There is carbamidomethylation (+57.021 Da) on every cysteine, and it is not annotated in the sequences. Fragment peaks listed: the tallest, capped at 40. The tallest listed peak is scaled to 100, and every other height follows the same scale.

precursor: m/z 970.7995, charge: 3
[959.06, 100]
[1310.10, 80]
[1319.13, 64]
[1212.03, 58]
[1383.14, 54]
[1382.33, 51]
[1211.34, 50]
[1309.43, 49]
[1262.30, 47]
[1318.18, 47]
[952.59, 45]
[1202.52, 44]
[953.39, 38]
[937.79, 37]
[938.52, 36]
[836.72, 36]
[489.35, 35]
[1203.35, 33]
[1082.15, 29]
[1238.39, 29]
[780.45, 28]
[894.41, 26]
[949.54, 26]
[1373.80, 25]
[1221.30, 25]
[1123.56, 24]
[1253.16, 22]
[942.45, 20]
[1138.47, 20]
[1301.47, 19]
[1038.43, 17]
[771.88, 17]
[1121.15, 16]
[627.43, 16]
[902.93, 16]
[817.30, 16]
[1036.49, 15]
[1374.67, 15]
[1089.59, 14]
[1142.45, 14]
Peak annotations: y4 489.35, y8 949.54, y9 1036.49, y10 1123.56, y11 1238.39, y21++ 1142.45, b5 627.43, b8 942.45, b9 1089.59, b12 1373.80, b14++ 780.45, b15++ 836.72, b16++ 894.41, b17++ 937.79, b19++ 1038.43, b20++ 1082.15, b22++ 1212.03, b23++ 1262.30, b25++ 1383.14, b21-H2O++ 1138.47, b23-H2O++ 1253.16, y17-NH3++ or y17-H2O++ 902.93, b12 isotope 1374.67
Shortlist:
- RLLEDGE[Methyl]DFNLGDALDSSNSMQTIQK, toss-up, 50%
- RLLEDGED[Methyl]FNLGDALDSSNSMQTIQK, long shot, 20%
- RLLE[Methyl]DGEDFNLGDALDSSNSMQTIQK, long shot, 10%
- other, long shot, 20%
These differ only in where the modification sits.

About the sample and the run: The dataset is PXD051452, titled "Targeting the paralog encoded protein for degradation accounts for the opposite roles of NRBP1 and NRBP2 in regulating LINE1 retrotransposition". The material is from Homo sapiens. Recorded for this sample: strain: MCF-7; material: cells; extract: immunoprecipitate, in-gel trypsin digest. The protein sample was treated with trypsin for digestion. MS2 resolution: low (0.5 m/z tolerance).